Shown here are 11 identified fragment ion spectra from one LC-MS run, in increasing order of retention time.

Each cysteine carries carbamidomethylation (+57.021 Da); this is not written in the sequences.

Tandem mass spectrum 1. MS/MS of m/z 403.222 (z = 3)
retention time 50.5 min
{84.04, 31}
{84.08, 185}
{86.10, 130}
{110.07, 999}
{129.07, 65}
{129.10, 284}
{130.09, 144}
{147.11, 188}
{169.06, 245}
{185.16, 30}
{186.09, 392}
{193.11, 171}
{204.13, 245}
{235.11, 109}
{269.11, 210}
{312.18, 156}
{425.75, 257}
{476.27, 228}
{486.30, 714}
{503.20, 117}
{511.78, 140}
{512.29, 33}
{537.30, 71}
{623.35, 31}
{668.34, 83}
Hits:
1. GQATGGLHPITR (confidence 0.90)
Elemental formula: C51H86N18O16; Intensity explained: 63%
Ion assignments:
  486.30 y4
  623.35 y5
  312.18 y5(2+)
  425.75 y8(2+)
  476.27 y9(2+)
  511.78 y10(2+)
  186.09 b2
  169.06 b2-NH3
  84.04 imm(Q-NH3)
  86.10 imm(L/I)
  110.07 imm(H)

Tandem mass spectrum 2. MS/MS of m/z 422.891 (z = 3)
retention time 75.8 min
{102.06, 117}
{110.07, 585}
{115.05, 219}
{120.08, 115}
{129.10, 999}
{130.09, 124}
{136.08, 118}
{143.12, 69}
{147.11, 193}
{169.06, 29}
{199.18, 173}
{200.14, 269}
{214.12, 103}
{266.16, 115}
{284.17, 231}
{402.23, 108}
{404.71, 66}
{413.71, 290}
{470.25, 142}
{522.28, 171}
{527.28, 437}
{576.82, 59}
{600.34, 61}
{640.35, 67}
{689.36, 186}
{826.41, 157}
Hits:
1. GGVNIHYLEHK (confidence 0.99)
Elemental formula: C57H87N17O16; Intensity explained: 80%
Ion assignments:
  147.11 y1
  284.17 y2
  689.36 y5
  826.41 y6
  413.71 y6(2+)
  470.25 y7(2+)
  527.28 y8(2+)
  576.82 y9(2+)
  115.05 b2
  214.12 b3
  129.10 y1-H2O
  130.09 y1-NH3
  266.16 y2-H2O
  404.71 y6-H2O(2+)
  102.06 imm(E)
  110.07 imm(H)
  136.08 imm(Y)

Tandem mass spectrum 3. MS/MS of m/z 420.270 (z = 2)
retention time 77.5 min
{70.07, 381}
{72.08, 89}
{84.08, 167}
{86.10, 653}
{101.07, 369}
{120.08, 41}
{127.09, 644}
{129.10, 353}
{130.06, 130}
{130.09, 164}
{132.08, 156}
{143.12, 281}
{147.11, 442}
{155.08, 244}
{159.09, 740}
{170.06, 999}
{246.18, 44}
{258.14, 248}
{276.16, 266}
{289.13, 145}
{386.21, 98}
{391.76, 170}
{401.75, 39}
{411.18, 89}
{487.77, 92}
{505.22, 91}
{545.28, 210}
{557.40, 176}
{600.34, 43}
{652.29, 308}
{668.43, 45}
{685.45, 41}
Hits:
1. GPQVVLVK (confidence 0.99)
Elemental formula: C39H70N10O10; Intensity explained: 50%
Ion assignments:
  147.11 y1
  246.18 y2
  557.40 y5
  685.45 y6
  391.76 y7(2+)
  155.08 b2
  129.10 y1-H2O
  130.09 y1-NH3
  668.43 y6-NH3
  127.09 a2
  70.07 imm(P)
  72.08 imm(V)
  84.08 imm(K-NH3)
  86.10 imm(L/I)
  101.07 imm(Q)

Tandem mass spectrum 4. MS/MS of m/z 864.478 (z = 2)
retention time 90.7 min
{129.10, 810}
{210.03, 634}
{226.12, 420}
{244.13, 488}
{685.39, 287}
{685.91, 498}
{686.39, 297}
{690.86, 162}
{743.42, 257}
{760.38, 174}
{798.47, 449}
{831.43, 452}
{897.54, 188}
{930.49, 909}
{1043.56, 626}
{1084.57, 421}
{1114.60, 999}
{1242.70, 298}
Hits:
1. LEDKKAIVAEVNEAAK (confidence 0.99)
Elemental formula: C75H130N20O26; Intensity explained: 77%
Ion assignments:
  760.38 y7
  831.43 y8
  930.49 y9
  1043.56 y10
  1114.60 y11
  1242.70 y12
  685.91 y13(2+)
  743.42 y14(2+)
  685.39 b6
  798.47 b7
  897.54 b8
  129.10 y1-H2O
  244.13 int DK

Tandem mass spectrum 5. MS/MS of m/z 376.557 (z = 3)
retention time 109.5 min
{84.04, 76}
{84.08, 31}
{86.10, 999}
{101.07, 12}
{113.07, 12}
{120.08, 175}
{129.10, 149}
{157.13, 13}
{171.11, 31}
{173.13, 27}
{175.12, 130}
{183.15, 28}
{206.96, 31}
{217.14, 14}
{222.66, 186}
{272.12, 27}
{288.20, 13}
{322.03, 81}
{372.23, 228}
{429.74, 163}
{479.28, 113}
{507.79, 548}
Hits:
1. LGVDAIDLRR (confidence 0.99)
Elemental formula: C48H86N16O15; Intensity explained: 79%
Ion assignments:
  175.12 y1
  222.66 y3(2+)
  372.23 y6(2+)
  429.74 y7(2+)
  479.28 y8(2+)
  507.79 y9(2+)
  171.11 b2
  272.12 int GVD
  86.10 imm(L/I)

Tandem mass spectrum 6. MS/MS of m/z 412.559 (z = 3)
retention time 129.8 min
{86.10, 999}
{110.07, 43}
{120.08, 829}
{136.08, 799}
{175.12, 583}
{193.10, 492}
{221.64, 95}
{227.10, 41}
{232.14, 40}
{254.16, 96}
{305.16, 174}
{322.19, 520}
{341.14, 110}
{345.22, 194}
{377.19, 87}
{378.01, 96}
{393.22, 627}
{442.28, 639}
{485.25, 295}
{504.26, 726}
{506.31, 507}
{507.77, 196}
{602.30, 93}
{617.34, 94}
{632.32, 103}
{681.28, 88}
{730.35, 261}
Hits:
1. ARFEPELAFR (confidence 0.90)
Elemental formula: C57H86N16O15; Intensity explained: 61%
Ion assignments:
  175.12 y1
  322.19 y2
  393.22 y3
  506.31 y4
  504.26 b4
  730.35 b6
  305.16 y2-NH3
  617.34 y5-H2O
  227.10 int EP
  86.10 imm(L/I)
  120.08 imm(F)

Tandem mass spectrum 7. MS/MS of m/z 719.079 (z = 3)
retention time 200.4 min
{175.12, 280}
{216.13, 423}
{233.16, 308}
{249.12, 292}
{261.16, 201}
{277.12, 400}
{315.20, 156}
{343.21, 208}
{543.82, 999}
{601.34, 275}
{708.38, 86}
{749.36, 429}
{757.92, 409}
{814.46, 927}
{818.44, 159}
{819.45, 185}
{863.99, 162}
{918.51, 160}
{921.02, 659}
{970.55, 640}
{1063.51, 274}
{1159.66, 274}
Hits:
1. SKVNVLVVDDAPFIRDLVR (confidence 0.99)
Elemental formula: C97H163N27O28; Intensity explained: 70%
Ion assignments:
  175.12 y1
  543.82 y9(2+)
  601.34 y10(2+)
  708.38 y12(2+)
  757.92 y13(2+)
  814.46 y14(2+)
  863.99 y15(2+)
  921.02 y16(2+)
  970.55 y17(2+)
  216.13 b2
  315.20 b3
  233.16 int FI-CO
  261.16 int FI

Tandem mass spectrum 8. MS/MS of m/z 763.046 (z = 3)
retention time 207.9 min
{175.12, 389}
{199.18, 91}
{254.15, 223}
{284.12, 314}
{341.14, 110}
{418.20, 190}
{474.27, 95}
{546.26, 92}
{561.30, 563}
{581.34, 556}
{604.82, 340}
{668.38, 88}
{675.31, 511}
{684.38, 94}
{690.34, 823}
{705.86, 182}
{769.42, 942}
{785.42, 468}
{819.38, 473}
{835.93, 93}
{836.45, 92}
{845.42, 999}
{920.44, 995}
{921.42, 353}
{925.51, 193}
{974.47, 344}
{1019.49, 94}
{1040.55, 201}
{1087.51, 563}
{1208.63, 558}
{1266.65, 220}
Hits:
1. LLQDNFQDLLNQGLEQGGER (confidence 0.90)
Elemental formula: C97H155N29O35; Intensity explained: 30%
Ion assignments:
  175.12 y1
  418.20 y4
  546.26 y5
  675.31 y6
  845.42 y8
  1087.51 y10
  974.47 b8
  705.86 y13-H2O(2+)
  199.18 a2

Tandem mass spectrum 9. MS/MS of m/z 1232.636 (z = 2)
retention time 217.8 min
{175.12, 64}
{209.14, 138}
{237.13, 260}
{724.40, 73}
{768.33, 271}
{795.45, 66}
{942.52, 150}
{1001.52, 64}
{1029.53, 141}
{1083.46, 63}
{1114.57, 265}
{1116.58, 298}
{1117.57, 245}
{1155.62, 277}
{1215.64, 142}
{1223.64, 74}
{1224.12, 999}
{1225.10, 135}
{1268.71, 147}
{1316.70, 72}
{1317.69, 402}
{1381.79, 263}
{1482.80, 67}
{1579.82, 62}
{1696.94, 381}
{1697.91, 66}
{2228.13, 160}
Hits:
1. HVNTNSDSEVLLNVFAHELAVR (confidence 0.90)
Elemental formula: C107H170N32O35; Intensity explained: 68%
Ion assignments:
  175.12 y1
  724.40 y6
  795.45 y7
  942.52 y8
  1155.62 y10
  1268.71 y11
  1381.79 y12
  1696.94 y15
  2228.13 y20
  1114.57 y20(2+)
  237.13 b2
  768.33 b7
  1083.46 b10
  209.14 a2
  1223.64 p-H2O(2+)
  1224.12 p-NH3(2+)

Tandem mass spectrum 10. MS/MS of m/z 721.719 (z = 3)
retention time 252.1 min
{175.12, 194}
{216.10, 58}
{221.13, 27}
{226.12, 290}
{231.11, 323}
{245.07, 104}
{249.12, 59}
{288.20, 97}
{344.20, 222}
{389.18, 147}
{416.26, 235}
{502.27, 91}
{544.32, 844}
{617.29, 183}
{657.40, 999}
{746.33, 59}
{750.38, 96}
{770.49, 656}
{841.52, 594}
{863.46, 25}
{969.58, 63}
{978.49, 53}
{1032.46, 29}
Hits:
1. FTLPQYLDESQALIQQLR (confidence 0.99)
Elemental formula: C98H155N25O30; Intensity explained: 99%
Ion assignments:
  175.12 y1
  288.20 y2
  416.26 y3
  544.32 y4
  657.40 y5
  770.49 y6
  841.52 y7
  969.58 y8
  249.12 b2
  750.38 b6
  863.46 b7
  978.49 b8
  231.11 b2-H2O
  344.20 b3-H2O
  221.13 a2
  216.10 int SQ
  226.12 int PQ
  245.07 int DE
  389.18 int PQY
  502.27 int LPQY
  617.29 int PQYLD
  746.33 int PQYLDE

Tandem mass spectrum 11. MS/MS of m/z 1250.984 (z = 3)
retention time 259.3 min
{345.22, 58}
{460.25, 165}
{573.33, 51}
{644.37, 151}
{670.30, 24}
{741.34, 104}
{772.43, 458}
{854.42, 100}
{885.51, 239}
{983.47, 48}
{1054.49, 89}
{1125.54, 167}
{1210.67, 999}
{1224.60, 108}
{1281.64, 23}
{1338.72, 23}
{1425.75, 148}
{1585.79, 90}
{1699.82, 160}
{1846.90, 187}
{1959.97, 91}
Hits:
1. SGEPVAEAIEAAVGLGVAAVLFNCSQPEVIGAAIDVAR (confidence 0.99)
Elemental formula: C164H268N44O54S; Intensity explained: 100%
Ion assignments:
  345.22 y3
  460.25 y4
  573.33 y5
  644.37 y6
  772.43 y8
  885.51 y9
  1210.67 y12
  1338.72 y13
  1425.75 y14
  1585.79 y15
  1699.82 y16
  1846.90 y17
  1959.97 y18
  670.30 b7
  741.34 b8
  854.42 b9
  983.47 b10
  1054.49 b11
  1125.54 b12
  1224.60 b13
  1281.64 b14

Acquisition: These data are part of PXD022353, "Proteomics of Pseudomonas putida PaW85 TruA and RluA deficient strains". The sample is from Pseudomonas putida KT2440. Peptides were produced with trypsin as the protease. Instrument for these spectra: LTQ Orbitrap XL.